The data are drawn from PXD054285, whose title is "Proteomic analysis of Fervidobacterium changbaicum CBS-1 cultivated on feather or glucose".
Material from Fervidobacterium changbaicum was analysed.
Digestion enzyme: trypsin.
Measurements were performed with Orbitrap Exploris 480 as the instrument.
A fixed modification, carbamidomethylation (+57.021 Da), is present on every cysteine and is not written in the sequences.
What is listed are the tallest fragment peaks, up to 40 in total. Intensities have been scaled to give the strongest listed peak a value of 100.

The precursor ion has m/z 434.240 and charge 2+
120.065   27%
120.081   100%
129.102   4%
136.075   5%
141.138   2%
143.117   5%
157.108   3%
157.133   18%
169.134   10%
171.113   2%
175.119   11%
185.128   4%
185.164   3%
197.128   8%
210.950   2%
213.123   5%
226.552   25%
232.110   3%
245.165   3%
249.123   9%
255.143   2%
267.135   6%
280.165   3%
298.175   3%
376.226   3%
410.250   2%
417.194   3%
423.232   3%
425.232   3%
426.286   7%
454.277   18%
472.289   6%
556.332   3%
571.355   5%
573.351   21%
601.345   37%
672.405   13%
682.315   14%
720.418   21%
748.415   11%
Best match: RPTVFFT
Probability: 0.80
What each peak is: y1 (120.065) | imm F (120.081) | y2-H2O (249.123) | y2 (267.135) | int PTV-H2O (280.165) | int PTV (298.175) | precursor-H2O²⁺ (425.232) | b4 (454.277) | a5 (573.351) | b5 (601.345) | a6 (720.418) | b6 (748.415)